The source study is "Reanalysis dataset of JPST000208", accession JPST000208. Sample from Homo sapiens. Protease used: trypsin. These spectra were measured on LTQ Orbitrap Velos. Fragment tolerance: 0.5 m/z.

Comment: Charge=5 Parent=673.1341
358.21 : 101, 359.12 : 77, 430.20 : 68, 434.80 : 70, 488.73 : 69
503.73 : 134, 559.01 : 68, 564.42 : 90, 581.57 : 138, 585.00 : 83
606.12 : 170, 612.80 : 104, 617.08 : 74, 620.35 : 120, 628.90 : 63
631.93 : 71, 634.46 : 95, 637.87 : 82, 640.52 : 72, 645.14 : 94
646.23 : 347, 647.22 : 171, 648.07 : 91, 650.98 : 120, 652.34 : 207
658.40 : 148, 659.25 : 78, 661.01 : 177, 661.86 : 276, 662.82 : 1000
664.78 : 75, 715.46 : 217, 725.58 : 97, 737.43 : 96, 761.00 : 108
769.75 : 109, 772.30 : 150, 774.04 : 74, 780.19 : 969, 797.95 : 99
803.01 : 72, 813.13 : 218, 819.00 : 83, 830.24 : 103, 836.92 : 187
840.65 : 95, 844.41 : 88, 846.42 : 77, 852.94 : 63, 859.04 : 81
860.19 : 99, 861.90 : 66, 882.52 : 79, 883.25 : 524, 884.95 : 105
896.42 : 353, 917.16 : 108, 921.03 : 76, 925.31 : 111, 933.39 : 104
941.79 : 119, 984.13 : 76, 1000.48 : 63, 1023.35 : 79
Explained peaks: 780.19 (y20+++), 883.25 (y23+++ +PLV), 430.20 (b4), 715.46 (b7 +ATI), 358.21 (b7++), 725.58 (b14++)
Likeliest peptide: TKAEATIPLVPGRDEDFVGRDDFDDADQLR 70%
Observed mass: 3360.634 Da